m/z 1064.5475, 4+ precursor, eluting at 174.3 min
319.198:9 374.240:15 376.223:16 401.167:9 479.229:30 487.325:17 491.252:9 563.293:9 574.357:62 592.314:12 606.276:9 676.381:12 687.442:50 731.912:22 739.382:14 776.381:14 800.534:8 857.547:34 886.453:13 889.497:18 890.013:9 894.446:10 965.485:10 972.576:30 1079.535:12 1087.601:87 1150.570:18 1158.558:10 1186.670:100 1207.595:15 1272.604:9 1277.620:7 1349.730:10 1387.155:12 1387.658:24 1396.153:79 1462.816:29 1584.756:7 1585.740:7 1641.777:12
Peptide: KC[+57.0215]DENILWLDYKN[+0.9840]IC[+57.0215]KVVEVGSKIYVDDGLISLQVK (prob. 35%); else KC[+57.0215]DEN[+0.9840]ILWLDYKNIC[+57.0215]KVVEVGSKIYVDDGLISLQVK (prob. 35%); else KC[+57.0215]DENILWLDYKNIC[+57.0215]KVVEVGSKIYVDDGLISLQVK as its M+1 isotope (prob. 20%)
Measured neutral mass: 4254.161 Da
Identified fragments (best match): {"y3": 374.240, "int. IYV": 376.223, "int. DDGL": 401.167, "y4": 487.325, "int. IYVD": 491.252, "y5": 574.357, "y6": 687.442, "y13++": 731.912, "y8": 857.547, "y9": 972.576, "y10": 1087.601, "y11": 1186.670, "y12": 1349.730, "y13": 1462.816}

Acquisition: Species of origin: Homo sapiens. The peptide ions were fragmented by HCD.